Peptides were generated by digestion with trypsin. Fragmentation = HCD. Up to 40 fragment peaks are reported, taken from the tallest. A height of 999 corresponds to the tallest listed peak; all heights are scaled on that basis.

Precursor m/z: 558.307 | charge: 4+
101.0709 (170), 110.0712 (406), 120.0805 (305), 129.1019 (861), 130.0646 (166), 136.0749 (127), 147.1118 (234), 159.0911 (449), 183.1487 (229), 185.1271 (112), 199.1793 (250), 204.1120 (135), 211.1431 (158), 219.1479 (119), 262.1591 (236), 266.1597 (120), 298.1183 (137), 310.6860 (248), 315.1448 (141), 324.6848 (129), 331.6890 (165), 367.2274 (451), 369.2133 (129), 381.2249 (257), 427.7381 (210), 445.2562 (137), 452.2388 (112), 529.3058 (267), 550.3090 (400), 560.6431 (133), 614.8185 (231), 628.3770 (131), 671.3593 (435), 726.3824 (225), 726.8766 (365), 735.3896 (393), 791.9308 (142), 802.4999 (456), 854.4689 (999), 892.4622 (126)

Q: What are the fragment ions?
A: 101.0709 = imm. Q; 110.0712 = imm. H; 129.1019 = y1-18; 147.1118 = y1; 159.0911 = imm. W; 183.1487 = int(PL-28); 211.1431 = int(PL); 266.1597 = b2; 324.6848 = b5(2+); 381.2249 = b6(2+); 427.7381 = y7(2+); 445.2562 = b7(2+); 452.2388 = b3; 529.3058 = y4; 550.3090 = b9-18(2+); 560.6431 = y14(3+); 614.8185 = y10(2+); 628.3770 = y5; 671.3593 = y11(2+); 726.3824 = y12-18(2+); 726.8766 = y12-17(2+); 735.3896 = y12(2+); 791.9308 = y13(2+); 854.4689 = y7

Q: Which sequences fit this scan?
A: HKWVPLQIDMKPEVPREK [firm]

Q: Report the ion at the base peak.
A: That's y7 at m/z 854.4689, in other words the last 7 residues (PEVPREK), charge 1+.

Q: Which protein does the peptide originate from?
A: La-related protein 1 (LARP1, Q6PKG0), residues 250 to 267.